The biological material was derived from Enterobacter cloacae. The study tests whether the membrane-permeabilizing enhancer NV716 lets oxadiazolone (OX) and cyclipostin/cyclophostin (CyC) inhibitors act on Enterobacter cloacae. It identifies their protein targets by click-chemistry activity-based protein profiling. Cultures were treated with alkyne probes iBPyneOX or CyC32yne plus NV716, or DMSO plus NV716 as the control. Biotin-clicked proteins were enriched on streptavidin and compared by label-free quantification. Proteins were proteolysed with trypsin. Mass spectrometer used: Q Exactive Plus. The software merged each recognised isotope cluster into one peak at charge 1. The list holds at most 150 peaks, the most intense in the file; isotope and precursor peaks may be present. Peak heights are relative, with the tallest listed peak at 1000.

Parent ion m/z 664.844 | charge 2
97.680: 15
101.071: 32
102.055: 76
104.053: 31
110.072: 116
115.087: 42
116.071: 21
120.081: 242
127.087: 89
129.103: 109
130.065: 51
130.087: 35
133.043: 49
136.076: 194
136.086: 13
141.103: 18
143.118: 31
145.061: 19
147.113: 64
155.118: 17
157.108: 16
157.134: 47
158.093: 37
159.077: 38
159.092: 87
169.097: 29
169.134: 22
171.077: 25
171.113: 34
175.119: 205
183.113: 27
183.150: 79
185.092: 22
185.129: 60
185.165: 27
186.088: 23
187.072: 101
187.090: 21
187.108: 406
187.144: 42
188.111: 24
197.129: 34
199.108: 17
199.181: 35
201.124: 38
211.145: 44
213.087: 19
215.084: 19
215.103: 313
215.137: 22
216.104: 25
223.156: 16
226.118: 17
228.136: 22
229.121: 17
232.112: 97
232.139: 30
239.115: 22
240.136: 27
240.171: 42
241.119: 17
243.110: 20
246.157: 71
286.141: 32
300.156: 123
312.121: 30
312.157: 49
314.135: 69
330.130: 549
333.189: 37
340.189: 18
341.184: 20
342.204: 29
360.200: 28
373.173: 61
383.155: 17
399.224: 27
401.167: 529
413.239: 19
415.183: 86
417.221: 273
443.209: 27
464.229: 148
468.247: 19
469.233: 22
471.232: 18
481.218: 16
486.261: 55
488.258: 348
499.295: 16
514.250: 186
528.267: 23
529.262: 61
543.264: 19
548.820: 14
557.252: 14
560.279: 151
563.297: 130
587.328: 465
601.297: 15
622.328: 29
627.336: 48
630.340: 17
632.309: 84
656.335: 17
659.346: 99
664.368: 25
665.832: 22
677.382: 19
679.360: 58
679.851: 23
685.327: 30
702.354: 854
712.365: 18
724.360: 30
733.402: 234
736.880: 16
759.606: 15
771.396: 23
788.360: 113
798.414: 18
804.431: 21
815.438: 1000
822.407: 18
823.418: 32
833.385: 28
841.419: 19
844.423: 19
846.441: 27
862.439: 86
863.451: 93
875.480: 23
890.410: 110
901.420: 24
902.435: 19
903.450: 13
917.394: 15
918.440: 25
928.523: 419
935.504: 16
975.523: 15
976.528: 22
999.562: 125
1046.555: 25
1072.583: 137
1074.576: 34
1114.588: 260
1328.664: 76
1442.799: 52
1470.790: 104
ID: DVDALLDVAGNAR
Probability correct: 99%
PTMs: none
Theoretical neutral mass: 1327.6732 Da
Intensity explained: 59%
Backbone bonds with an ion: 11 of 12
Organism: Enterobacter cloacae
Neutral mass: 1327.673 Da
Order taken from the database: D1-V2
Peak annotations: int(VA-28) (143.118), y1-18 (157.108), int(AL-28) (157.134), y1-17 (158.093), int(DA-28) (159.077), int(VA) (171.113), y1 (175.119), int(AL) (185.129), int(NA) (186.088), int(DA) (187.072), a2 (187.108), a2 M+1 (188.111), int(LD-28) (201.124), b2 (215.103), b2 M+1 (216.104), int(VAG) (228.136), int(LD) (229.121), int(AGN) (243.110), y2 (246.157), int(VDA) (286.141), int(DAL) (300.156), b3-18 (312.121), b3 (330.130), int(LLD) (342.204), y3 (360.200), a4 (373.173), b4-18 (383.155), int(VDAL) (399.224), b4 (401.167), int(DALL) (413.239), y4 (417.221), y5-17 (471.232), y5 (488.258), b5 (514.250), y6 (587.328), b6 (627.336), prec-17^2 (656.335), y7-17 (685.327), y7 (702.354), y8-17 (798.414), y8 (815.438), b8-18 (823.418), y9 (928.523), y10 (999.562), y11 (1114.588)